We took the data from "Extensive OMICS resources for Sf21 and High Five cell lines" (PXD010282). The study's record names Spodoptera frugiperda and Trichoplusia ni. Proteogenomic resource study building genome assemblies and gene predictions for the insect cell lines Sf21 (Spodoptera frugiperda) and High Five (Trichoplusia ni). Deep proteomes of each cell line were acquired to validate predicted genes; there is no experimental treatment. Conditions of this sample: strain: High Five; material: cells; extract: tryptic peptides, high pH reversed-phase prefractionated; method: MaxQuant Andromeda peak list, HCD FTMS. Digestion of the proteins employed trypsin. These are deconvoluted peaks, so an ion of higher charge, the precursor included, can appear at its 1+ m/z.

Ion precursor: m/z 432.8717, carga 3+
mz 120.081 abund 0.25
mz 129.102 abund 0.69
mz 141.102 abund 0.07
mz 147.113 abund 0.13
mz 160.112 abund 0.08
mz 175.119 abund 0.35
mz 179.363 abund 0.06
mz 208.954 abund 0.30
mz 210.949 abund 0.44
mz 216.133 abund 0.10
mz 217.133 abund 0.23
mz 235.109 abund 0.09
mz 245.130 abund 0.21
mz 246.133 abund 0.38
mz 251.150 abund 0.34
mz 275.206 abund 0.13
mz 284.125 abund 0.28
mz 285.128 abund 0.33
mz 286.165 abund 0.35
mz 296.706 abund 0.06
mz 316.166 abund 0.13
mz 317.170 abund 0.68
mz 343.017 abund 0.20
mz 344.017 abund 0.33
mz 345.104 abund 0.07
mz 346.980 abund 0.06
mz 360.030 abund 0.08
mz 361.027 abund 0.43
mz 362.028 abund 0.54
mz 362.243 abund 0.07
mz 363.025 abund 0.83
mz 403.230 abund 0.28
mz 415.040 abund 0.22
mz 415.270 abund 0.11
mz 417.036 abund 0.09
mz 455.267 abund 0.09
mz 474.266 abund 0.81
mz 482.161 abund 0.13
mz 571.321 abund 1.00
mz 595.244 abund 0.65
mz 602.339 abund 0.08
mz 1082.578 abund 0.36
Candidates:
1) LHNDDMPALDR, confident
Modifications: none
Mass error: +0.3 ppm
Matched intensity: 33%
Bond coverage: 6 of 10
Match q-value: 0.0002
Species: Trichoplusia ni
Fragment annotation:
mz 120.081 abund 0.25 <?>
mz 129.102 abund 0.69 <?>
mz 141.102 abund 0.07 <?>
mz 147.113 abund 0.13 <?>
mz 160.112 abund 0.08 <?>
mz 175.119 abund 0.35 <y1>
mz 179.363 abund 0.06 <?>
mz 208.954 abund 0.30 <?>
mz 210.949 abund 0.44 <?>
mz 216.133 abund 0.10 <?>
mz 217.133 abund 0.23 <?>
mz 235.109 abund 0.09 <?>
mz 245.130 abund 0.21 <?>
mz 246.133 abund 0.38 <?>
mz 251.150 abund 0.34 <b2>
mz 275.206 abund 0.13 <?>
mz 284.125 abund 0.28 <?>
mz 285.128 abund 0.33 <?>
mz 286.165 abund 0.35 <y5++>
mz 296.706 abund 0.06 <?>
mz 316.166 abund 0.13 <?>
mz 317.170 abund 0.68 <?>
mz 343.017 abund 0.20 <?>
mz 344.017 abund 0.33 <?>
mz 345.104 abund 0.07 <int NDD>
mz 346.980 abund 0.06 <?>
mz 360.030 abund 0.08 <?>
mz 361.027 abund 0.43 <?>
mz 362.028 abund 0.54 <?>
mz 362.243 abund 0.07 <?>
mz 363.025 abund 0.83 <?>
mz 403.230 abund 0.28 <y3>
mz 415.040 abund 0.22 <?>
mz 415.270 abund 0.11 <?>
mz 417.036 abund 0.09 <?>
mz 455.267 abund 0.09 <?>
mz 474.266 abund 0.81 <y4>
mz 482.161 abund 0.13 <int HNDD>
mz 571.321 abund 1.00 <y5>
mz 595.244 abund 0.65 <b5>
mz 602.339 abund 0.08 <?>
mz 1082.578 abund 0.36 <?>